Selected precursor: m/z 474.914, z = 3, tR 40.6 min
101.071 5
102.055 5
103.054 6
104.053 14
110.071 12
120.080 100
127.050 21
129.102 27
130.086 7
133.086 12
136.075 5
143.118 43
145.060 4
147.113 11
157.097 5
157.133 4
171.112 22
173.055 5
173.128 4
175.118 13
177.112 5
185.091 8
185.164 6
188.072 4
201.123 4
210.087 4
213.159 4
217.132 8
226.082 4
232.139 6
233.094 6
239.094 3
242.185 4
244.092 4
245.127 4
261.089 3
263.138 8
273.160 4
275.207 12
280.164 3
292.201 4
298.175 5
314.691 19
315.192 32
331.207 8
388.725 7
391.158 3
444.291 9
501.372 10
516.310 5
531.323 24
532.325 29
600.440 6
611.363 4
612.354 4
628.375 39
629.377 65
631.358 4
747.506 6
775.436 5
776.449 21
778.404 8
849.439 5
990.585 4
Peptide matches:
1. GDMENEFVLIKK | secure
Modified residues: none
Calculated monoisotopic mass: 1421.7225 Da
Intensity explained: 28%
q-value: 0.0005
Observed mass: 1421.720 Da
Residues whose order the peaks leave open: G1-D2, M3-E4, N5-E6
Fragment assignments: 120.08 imm(F); 129.10 y1-H2O; 104.05 imm(M); 275.21 y2; 147.11 y1; 501.37 y4; 130.09 y1-NH3; 600.44 y5; 747.51 y6; 102.06 imm(E); 173.06 b2; 145.06 a2; 990.59 y8; 391.16 int NEF

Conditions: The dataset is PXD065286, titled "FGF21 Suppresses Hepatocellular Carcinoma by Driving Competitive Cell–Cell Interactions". Organism(s): Canis lupus familiaris. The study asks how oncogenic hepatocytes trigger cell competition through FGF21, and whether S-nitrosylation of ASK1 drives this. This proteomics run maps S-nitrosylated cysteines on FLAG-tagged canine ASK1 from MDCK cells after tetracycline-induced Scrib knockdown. Sample conditions: strain: MDCK; material: cells; genotype: FLAG-tagged ASK1 stable expression with tetracycline-inducible Scrib shRNA; extract: biotin switch, anti-FLAG immunoprecipitation of ASK1, trypsin digest. Protease used: trypsin. MS instrument: Q Exactive.